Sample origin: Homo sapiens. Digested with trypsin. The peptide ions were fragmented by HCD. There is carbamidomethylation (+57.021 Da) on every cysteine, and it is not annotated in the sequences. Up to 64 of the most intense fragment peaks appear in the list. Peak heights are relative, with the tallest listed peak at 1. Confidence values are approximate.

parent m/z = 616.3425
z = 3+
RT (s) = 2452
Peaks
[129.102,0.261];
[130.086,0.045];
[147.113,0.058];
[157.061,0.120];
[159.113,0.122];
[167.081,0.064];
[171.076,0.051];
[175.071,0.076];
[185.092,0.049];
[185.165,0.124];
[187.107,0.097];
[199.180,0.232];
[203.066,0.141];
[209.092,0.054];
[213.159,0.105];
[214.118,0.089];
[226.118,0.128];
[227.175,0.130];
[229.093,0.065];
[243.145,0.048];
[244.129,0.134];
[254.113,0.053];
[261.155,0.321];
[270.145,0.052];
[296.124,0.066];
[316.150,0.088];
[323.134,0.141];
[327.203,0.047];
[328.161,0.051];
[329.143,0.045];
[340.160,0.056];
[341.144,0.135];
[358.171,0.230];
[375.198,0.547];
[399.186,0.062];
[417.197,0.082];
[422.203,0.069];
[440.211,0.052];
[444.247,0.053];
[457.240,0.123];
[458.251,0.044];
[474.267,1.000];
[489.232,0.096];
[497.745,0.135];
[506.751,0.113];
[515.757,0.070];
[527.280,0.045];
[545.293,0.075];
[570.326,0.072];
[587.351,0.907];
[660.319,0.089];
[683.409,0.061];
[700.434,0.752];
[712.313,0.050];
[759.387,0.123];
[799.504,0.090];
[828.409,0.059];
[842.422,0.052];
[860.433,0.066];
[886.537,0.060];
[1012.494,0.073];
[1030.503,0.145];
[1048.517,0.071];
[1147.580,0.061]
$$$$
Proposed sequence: SDLTKDVTTSVLIVNNK
Confidence: near certain, 99%
Next best: nothing close
Elemental formula: C79H139N21O29
Monoisotopic mass: 1846.0048 Da
Mass error: +0.5 ppm
Matched intensity: 81%
Protein match: Glycine N-methyltransferase (GNMT, Q14749)
Location: 199-215
Taxon: Homo sapiens
Precursor neutral mass: 1846.006 Da
Residues whose order the peaks leave open: S1-D2
Peak identities:
ion	m/z
y1-18	129.102
y1-17	130.086
y1	147.113
internal SV-28	159.113
a2	175.071
internal VL-28	185.165
internal SV	187.107
internal LI-28	199.180
b2	203.066
internal VL	213.159
internal VN	214.118
internal LI	227.175
internal NN	229.093
y2-18	243.145
y2-17	244.129
y2	261.155
b3	316.150
internal IVN	327.203
internal VNN	328.161
y3-17	358.171
y3	375.198
b4-18	399.186
b4	417.197
internal TKDV	444.247
y4-17	457.240
y4	474.267
b10-18^2+	515.757
b5-18	527.280
b5	545.293
y5-17	570.326
y5	587.351
b6	660.319
y6-17	683.409
y6	700.434
b7	759.387
y7	799.504
b8-18	842.422
b8	860.433
y8	886.537
b10-18	1030.503
b10	1048.517
b11	1147.580